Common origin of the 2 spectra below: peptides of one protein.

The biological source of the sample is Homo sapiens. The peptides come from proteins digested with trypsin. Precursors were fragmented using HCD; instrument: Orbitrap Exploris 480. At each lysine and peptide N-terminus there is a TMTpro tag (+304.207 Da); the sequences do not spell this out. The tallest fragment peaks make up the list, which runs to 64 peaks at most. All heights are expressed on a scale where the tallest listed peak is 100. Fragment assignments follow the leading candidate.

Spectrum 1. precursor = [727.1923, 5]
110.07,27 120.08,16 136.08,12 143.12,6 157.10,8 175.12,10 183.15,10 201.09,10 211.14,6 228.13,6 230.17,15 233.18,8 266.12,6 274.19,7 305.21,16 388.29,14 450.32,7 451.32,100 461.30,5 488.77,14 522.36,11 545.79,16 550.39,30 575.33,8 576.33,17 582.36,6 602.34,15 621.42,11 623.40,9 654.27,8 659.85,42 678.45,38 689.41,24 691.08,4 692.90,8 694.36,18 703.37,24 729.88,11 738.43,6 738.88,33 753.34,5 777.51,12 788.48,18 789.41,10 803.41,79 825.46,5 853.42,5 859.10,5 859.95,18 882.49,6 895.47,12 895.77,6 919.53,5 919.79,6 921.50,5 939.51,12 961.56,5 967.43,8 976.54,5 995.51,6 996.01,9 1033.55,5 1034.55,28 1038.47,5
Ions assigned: y1+ 451.32 | y2+ 550.39 | y3+ 621.42 | y4+ 678.45 | y5+ 777.51 | b6+ 976.54 | b6++ 488.77 | b8++ 545.79 | b9++ 602.34 | b10++ 659.85 | b11++ 703.37 | b12++ 738.88 | b13++ 803.41 | b14++ 859.95 | b15++ 895.47 | b17++ 995.51 | b23+++ 895.77 | b11-H2O++ 694.36 | b12-H2O++ 729.88 | internal VG 157.10 | internal EA 201.09 | internal GGL 228.13 | internal HQ 266.12 | imm(H) 110.07 | whole tag 305.21 | b17++ M+1 996.01
Candidate sequences:
#1 RLEASDGGLDSAELAAELGMEHQAVVGAVK (prob. 0.99)

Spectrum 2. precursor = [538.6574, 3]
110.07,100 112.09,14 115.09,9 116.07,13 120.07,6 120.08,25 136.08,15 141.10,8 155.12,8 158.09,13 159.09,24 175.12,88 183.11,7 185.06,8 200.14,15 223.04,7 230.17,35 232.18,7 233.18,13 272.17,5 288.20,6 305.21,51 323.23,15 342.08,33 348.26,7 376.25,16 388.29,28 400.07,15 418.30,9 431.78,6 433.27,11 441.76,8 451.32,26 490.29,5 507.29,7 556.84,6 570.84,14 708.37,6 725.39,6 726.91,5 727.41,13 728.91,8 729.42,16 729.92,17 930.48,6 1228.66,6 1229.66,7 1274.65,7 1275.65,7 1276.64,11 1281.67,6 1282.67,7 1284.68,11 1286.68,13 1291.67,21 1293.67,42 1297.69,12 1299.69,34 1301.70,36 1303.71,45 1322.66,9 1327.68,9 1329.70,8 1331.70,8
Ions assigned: y1+ 175.12 | y2+ 288.20 | b1+ 376.25 | b2+ 507.29 | b4+ 708.37 | b5++ 570.84 | y1-NH3+ 158.09 | a1+ 348.26 | imm(R-NH3) 112.09 | imm(W) 159.09 | whole tag 305.21
Candidate sequences:
#1 AMSNKWIR (prob. 0.90)

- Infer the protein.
  Phenylalanine--tRNA ligase alpha subunit (FARSA, Q9Y285).

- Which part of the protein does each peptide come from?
  RLEASDGGLDSAELAAELGMEHQAVVGAVK (13-42), AMSNKWIR (107-114).

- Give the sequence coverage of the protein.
  covered=38; length=508 residues; coverage=7%